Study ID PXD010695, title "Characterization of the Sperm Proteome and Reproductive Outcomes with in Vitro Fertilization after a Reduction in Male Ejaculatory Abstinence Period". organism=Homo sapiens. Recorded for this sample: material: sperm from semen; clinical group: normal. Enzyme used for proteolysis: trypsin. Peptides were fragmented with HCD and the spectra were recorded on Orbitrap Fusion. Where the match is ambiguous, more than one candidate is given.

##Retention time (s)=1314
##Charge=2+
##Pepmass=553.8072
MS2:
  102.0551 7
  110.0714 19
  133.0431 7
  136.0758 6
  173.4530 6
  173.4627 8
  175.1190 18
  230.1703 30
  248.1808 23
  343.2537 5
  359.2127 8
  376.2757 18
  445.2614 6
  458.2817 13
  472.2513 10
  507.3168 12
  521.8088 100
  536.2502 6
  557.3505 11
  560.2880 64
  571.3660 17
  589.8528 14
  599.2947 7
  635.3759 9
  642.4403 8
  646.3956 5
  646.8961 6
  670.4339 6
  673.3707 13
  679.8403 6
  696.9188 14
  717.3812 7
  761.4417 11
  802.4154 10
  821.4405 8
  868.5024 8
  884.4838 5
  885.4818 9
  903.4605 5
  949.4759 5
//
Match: [+229.1629]-LLDVM[+15.9949]DR - 90%
Modified residues: a TMT 6/10/11-plex tag on the N-terminus and oxidation on M5; Theoretical neutral mass: 1105.6004 Da; Share of listed intensity explained: 38%; Backbone bonds with an ion: 4 of 6; Source protein: Interferon regulatory factor 6 (IRF6, O14896); Residues: 294-300; Precursor neutral mass: 1105.600 Da; Order not shown by the fragments: L2-D3, M5-D6
Peak assignments: 175.1190 y1; 230.1703 whole tag; 343.2537 b1; 472.2513 y4-CH4SO; 521.8088 precursor-CH4SO++; 536.2502 y4; 571.3660 b3; 642.4403 a4; 670.4339 b4; 868.5024 b6-CH4SO